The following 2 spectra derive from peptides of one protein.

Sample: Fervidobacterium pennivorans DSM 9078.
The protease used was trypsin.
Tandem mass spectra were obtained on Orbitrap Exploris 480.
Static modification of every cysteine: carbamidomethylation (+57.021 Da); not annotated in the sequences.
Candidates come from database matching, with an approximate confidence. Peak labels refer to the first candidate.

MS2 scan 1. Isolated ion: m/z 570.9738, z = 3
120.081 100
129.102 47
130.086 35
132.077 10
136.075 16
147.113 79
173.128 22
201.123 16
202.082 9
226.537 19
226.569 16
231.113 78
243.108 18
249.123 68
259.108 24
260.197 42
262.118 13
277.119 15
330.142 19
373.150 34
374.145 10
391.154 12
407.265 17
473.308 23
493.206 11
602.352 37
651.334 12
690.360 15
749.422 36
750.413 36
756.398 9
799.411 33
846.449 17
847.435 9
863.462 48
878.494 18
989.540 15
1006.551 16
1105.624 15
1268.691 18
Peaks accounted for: {"120.08": "Imm-F", "129.10": "y1-H2O", "130.09": "y1-NH3", "136.08": "Imm-Y", "147.11": "y1", "173.13": "a2", "201.12": "b2", "202.08": "SN internal", "243.11": "NQ internal", "260.20": "y2", "330.14": "SNQ internal", "407.27": "y3", "493.21": "SNQY internal", "651.33": "y5", "690.36": "y11-NH3^2", "799.41": "y13^2", "878.49": "y7", "1006.55": "y8", "1105.62": "y9", "1268.69": "y10"}
Best hit: ISNQYVQKVEDFLK
Probability: 99%
Probably mixed in: EFNFENVLK [z=2] - b2 277.12, y4 473.31, y5 602.35, y6 749.42, y7 863.46

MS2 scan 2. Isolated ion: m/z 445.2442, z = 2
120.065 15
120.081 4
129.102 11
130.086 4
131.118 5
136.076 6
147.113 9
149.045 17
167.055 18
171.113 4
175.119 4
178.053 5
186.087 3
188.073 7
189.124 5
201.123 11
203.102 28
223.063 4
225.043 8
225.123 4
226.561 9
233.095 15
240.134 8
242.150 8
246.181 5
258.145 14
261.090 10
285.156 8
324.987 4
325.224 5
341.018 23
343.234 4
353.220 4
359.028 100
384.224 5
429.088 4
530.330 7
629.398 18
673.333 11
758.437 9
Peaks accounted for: {"129.10": "y1-H2O", "130.09": "y1-NH3", "147.11": "y1", "233.10": "a2", "246.18": "y2", "261.09": "b2", "530.33": "y5", "629.40": "y6", "758.44": "y7"}
Best hit: MEVGQVVK
Probability: 99%

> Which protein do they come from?
RNA-binding protein with ribosomal protein S1 domain (Ferpe_0417, H9UAL4).

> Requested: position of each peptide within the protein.
MEVGQVVK (1-8), ISNQYVQKVEDFLK (36-49).

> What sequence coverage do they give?
22/120 residues (18%).